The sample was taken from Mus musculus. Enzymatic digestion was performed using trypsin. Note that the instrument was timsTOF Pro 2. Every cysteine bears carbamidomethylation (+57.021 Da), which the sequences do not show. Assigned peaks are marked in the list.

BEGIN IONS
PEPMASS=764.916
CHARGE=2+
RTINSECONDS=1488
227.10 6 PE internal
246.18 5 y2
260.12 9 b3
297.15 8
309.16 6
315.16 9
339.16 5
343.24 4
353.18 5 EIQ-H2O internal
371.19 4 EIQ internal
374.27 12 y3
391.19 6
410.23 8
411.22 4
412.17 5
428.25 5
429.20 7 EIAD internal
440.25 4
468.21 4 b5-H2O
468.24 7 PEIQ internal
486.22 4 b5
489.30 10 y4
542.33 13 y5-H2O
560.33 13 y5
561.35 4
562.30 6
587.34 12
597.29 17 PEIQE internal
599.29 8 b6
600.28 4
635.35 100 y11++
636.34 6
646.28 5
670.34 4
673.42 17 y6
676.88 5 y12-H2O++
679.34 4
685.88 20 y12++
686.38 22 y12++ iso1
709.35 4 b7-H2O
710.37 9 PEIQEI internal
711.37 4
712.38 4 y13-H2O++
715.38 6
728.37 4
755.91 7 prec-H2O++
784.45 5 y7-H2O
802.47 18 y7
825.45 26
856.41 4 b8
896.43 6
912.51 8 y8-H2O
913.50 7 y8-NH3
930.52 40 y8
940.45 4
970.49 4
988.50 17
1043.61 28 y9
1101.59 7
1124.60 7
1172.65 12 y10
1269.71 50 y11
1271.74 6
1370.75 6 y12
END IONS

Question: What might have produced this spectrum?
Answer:
1. SATPEIQEIADKVK - 0.99

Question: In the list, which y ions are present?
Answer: y2, y3, y4, y5, y6, y7, y8, y9, y10, y11 and y12.